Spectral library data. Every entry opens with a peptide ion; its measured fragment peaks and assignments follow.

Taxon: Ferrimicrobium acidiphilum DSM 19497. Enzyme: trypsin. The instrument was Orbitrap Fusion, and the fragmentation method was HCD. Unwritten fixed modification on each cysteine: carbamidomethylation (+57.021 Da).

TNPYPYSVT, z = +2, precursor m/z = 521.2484
pic 102.055 / 13 y1-H2O+
pic 120.065 / 100 y1+
pic 129.066 / 12
pic 136.076 / 12 imm. Y
pic 159.113 / 14 internal-SV-CO
pic 187.108 / 15 internal-SV
pic 216.098 / 69 b2+
pic 219.134 / 30 y2+
pic 233.129 / 47 internal-PY-CO
pic 261.124 / 39 internal-PY
pic 313.152 / 20 b3+
pic 330.145 / 40 internal-PYS-H2O
pic 334.140 / 12
pic 348.156 / 19 internal-PYS
pic 403.181 / 26
pic 404.700 / 10
pic 429.215 / 29
pic 447.224 / 18 internal-PYSV
pic 448.221 / 42 a4+
pic 459.189 / 17 b4-NH3+
pic 476.215 / 71 b4+
pic 493.241 / 9
pic 548.272 / 16 y5-H2O+
pic 563.248 / 9
pic 566.284 / 31 y5+
pic 573.267 / 16 b5+
pic 590.263 / 38
pic 608.273 / 22 internal-PYPYS
pic 689.332 / 28
pic 736.333 / 19 b6+
pic 787.345 / 10
pic 788.330 / 30
pic 805.354 / 65 b7-H2O+
pic 807.343 / 9
pic 808.388 / 12 y7-H2O+
pic 823.364 / 43 b7+
pic 826.400 / 11 y7+
pic 904.427 / 10 b8-H2O+
pic 905.416 / 11
pic 922.434 / 13 b8+
Probability correct: 0.99